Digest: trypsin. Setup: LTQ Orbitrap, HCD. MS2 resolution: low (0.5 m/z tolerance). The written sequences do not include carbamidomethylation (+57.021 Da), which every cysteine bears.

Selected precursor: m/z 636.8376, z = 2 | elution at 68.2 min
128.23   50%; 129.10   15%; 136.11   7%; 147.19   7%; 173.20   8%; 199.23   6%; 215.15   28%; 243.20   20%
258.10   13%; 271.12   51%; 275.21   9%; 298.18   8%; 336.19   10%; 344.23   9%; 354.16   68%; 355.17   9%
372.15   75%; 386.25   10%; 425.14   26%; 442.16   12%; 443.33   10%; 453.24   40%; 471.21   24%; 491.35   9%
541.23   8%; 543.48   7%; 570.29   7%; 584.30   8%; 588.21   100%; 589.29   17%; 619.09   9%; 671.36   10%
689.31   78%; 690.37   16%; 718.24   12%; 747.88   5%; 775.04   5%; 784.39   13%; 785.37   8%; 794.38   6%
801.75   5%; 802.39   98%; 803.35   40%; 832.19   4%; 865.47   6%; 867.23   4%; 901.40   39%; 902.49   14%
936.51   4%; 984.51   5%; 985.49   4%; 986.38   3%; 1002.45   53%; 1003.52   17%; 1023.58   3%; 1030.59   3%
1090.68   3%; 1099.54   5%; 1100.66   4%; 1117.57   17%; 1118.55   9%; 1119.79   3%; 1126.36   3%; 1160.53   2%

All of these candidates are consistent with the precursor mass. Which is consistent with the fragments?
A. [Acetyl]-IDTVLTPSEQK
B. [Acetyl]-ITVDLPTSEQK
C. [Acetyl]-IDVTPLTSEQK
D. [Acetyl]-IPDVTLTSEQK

A

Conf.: highly likely
Ion assignments: 588.21 -> y5; 802.39 -> y7; 689.31 -> y6; 372.15 -> b3; 354.16 -> b3-H2O; 1002.45 -> y9; 271.12 -> b2; 128.23 -> a1; 453.24 -> b4-H2O; 803.35 -> y7 iso1; 901.40 -> y8; 471.21 -> b4; 243.20 -> a2; 1003.52 -> y9 iso1; 1117.57 -> y10; 589.29 -> y5 iso1; 690.37 -> y6 iso1; 902.49 -> y8 iso1; 258.10 -> y2-NH3; 784.39 -> y7-H2O; 671.36 -> y6-H2O; 386.25 -> y3-H2O; 336.19 -> y6-H2O 2+; 355.17 -> b3-H2O iso1; 491.35 -> y4; 344.23 -> a3; 275.21 -> y2; 1118.55 -> y10 iso1; 584.30 -> b5; 570.29 -> y5-H2O; 147.19 -> y1; 1099.54 -> y10-H2O; 984.51 -> y9-H2O; 1100.66 -> y10-H2O iso1